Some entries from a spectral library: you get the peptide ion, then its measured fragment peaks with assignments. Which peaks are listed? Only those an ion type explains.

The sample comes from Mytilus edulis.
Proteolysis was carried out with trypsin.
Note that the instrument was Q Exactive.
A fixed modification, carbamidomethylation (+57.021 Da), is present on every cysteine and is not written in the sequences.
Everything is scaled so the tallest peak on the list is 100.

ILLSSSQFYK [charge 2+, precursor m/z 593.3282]
1072.561   6 (y9); 959.480   32 (y8); 941.467   2 (y8-18); 846.395   26 (y7)
759.364   9 (y6); 672.329   6 (y5); 585.302   2 (y4); 568.277   2 (y4-17)
457.242   12 (y3); 390.158   2 (SSSQ internal); 363.165   3 (SQF internal); 310.175   6 (y2)
227.174   31 (b2); 216.097   4 (SQ internal); 201.122   5 (LS internal); 199.180   57 (a2)
183.112   1 (LS-18 internal); 175.071   1 (SS internal); 173.128   3 (LS-28 internal); 147.113   5 (y1)
136.075   12 (Imm-Y); 130.086   5 (y1-17); 129.102   10 (y1-18); 120.080   7 (Imm-F)
101.071   4 (Imm-Q); 86.096   100 (Imm-L/I); 84.081   9 (Imm-K-17); 84.044   4 (Imm-Q-17)
Reliability: 99%

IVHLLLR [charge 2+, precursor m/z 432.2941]
651.428   19 (y5); 514.369   29 (y4); 401.285   14 (y3); 350.217   6 (b3)
326.217   38 (y5^2+); 251.149   6 (HL internal); 237.134   2 (VH internal); 223.154   8 (HL-28 internal)
185.164   15 (a2); 175.118   11 (y1); 110.071   32 (Imm-H); 86.096   100 (Imm-L/I)
72.081   23 (Imm-V)
Reliability: 90%